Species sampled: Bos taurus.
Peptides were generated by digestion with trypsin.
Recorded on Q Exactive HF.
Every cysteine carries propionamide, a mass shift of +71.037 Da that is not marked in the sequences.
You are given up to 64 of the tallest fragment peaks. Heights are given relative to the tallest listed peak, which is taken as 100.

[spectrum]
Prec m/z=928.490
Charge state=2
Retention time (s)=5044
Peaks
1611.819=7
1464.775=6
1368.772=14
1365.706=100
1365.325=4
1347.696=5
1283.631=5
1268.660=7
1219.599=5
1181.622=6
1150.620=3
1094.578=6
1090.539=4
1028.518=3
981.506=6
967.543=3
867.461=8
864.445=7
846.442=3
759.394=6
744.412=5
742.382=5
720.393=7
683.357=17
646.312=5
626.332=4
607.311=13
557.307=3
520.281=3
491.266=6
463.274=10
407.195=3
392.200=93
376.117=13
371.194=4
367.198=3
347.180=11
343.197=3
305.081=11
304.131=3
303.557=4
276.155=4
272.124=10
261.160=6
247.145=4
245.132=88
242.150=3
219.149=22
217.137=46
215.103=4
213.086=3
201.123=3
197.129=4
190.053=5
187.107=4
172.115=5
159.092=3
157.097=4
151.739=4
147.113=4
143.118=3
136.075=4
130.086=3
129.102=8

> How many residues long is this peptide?
The peptide has 16 residues.

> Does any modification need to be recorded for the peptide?
No reportable modification.

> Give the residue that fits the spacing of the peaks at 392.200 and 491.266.
The distance between the peaks is 99.066, which fits the residue mass of valine (V), 99.068.

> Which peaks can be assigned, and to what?
147.113 [y1] | 276.155 [y2] | 407.195 [y3] | 520.281 [y4] | 607.311 [y5] | 720.393 [y6] | 867.461 [y7] | 981.506 [y8] | 1181.622 [y10] | 1268.660 [y11] | 1365.706 [y12] | 683.357 [y12++] | 1464.775 [y13] | 245.132 [b2] | 392.200 [b3] | 491.266 [b4] | 129.102 [y1-H2O] | 130.086 [y1-NH3] | 1347.696 [y12-H2O] | 217.137 [a2] | 463.274 [a4] | 197.129 [int VP] | 201.123 [int SL] | 219.149 [int FV-CO] | 247.145 [int FV] | 261.160 [int IF] | 272.124 [int PSS] | 371.194 [int VPSS]

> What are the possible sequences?
MIFVPSSLNFLSLMEK, 99%

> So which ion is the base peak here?
Ion: y12. m/z: 1365.706. Corresponds to the last 12 residues (PSSLNFLSLMEK), charge 1+.

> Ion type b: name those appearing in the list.
b2, b3 and b4.

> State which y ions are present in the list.
y1, y2, y3, y4, y5, y6, y7, y8, y10, y11, y12 and y13.